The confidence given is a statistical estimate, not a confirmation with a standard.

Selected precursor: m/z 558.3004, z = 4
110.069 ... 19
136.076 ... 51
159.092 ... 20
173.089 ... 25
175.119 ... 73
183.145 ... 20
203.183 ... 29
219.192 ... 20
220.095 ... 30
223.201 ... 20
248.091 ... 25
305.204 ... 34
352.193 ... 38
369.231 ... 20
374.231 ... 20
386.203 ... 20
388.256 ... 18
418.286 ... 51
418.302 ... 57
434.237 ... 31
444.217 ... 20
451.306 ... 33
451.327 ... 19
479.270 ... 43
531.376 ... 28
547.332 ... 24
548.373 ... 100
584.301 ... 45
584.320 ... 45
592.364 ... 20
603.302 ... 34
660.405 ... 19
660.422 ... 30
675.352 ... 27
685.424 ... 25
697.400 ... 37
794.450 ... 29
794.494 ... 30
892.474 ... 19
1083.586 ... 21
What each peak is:
m/z 175.119: y1 +R
m/z 369.231: y3 +PP
m/z 584.320: y6 +GGT
m/z 697.400: y7 +L
m/z 794.450: y8 +P
m/z 1083.586: y11 +AAF
m/z 418.302: b1 +(itraq8)-L
m/z 531.376: b2 +L
m/z 660.422: b3 +E
m/z 352.193: y3-NH3
Matches:
* (itraq8)-LLETEEQAAFPLGGTPPR (confidence 0.99)
Calculated mass: 2229.1948 Da
Precursor error: -10.0 ppm
Matched intensity: 30%
Protein's organism: Felis catus
Order taken from the database: T4-Q7, A8-F10, G13-T15

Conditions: Derived from Felis catus. Conditions of this sample: time: 7 days post-infection. Proteins were digested with trypsin. For these measurements the instrument was TripleTOF 5600.